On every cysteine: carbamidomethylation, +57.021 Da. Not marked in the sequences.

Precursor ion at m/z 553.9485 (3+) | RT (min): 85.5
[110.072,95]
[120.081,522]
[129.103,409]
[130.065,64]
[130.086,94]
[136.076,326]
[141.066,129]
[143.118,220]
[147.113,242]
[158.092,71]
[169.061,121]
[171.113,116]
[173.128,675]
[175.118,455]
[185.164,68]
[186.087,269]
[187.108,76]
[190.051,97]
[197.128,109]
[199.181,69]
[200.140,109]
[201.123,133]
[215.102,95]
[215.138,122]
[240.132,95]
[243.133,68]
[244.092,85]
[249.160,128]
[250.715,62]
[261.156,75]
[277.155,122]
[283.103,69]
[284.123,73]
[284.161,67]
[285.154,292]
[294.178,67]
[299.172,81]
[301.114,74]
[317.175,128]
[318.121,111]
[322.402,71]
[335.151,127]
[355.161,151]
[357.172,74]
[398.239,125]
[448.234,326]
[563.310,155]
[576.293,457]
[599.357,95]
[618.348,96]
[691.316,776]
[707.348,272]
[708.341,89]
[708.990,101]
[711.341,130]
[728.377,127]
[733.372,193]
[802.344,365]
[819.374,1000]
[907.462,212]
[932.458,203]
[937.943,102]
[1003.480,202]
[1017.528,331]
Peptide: VANLMQALQDQLCR (almost certain)
Monoisotopic mass: 1658.8232 Da; Mass error: +0.3 ppm; Share of listed intensity explained: 44%; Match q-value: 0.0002; Stretches of unproven order: V1-A2, M5-A7
Ions assigned: 143.118 (a2), 158.092 (y1-NH3), 171.113 (b2), 175.118 (y1), 186.087 (AN internal), 244.092 (QD internal), 285.154 (b3), 299.172 (ANL internal), 318.121 (y2-NH3), 335.151 (y2), 398.239 (b4), 448.234 (y3), 576.293 (y4), 691.316 (y5), 711.341 (b7-NH3), 728.377 (b7), 802.344 (y6-NH3), 819.374 (y6), 932.458 (y7)

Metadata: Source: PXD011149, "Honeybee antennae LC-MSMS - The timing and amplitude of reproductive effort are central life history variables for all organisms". Species of origin: Apis mellifera. Digestion: trypsin. Acquired on Q Exactive.